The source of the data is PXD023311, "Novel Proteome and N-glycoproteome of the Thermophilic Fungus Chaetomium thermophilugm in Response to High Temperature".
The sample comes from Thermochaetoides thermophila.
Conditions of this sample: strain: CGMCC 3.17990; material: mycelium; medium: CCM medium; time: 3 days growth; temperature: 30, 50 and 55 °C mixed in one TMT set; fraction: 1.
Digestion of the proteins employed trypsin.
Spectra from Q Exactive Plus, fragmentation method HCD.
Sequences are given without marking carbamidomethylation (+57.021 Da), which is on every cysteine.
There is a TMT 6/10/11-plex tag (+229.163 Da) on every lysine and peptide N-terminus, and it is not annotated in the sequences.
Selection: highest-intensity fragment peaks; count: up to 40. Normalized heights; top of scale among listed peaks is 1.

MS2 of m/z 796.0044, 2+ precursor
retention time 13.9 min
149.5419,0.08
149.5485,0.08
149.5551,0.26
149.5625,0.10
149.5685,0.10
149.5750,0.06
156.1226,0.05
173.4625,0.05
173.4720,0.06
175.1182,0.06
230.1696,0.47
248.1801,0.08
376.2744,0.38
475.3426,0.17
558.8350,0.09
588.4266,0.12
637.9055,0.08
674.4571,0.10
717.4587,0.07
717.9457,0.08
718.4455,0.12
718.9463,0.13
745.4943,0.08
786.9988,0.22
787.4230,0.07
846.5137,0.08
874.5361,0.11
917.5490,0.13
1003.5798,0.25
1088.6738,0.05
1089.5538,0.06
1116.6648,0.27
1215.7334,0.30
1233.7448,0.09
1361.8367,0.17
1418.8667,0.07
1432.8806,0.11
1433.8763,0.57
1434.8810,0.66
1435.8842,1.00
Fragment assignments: 376.2744 -> y1, 475.3426 -> y2, 588.4266 -> y3, 846.5137 -> y5, 917.5490 -> y6, 637.9055 -> y7++, 674.4571 -> b2, 745.4943 -> b3, 874.5361 -> b4, 1003.5798 -> b5, 1116.6648 -> b6, 558.8350 -> b6++, 1215.7334 -> b7, 1088.6738 -> a6, 786.9988 -> precursor-H2O++, 230.1696 -> tag ion
Shortlist:
1. SKAEEIVK (99%)
Modified residues: only the fixed ones
Molecular formula: C63[13C]12H130N13[15N]3O20
Calculated mass: 1589.9961 Da
Error: -1.2 ppm
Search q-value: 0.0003
From protein: NADPH--cytochrome P450 reductase (cprA, G0S5R5)
Position in protein: 786-793
Neutral mass: 1589.994 Da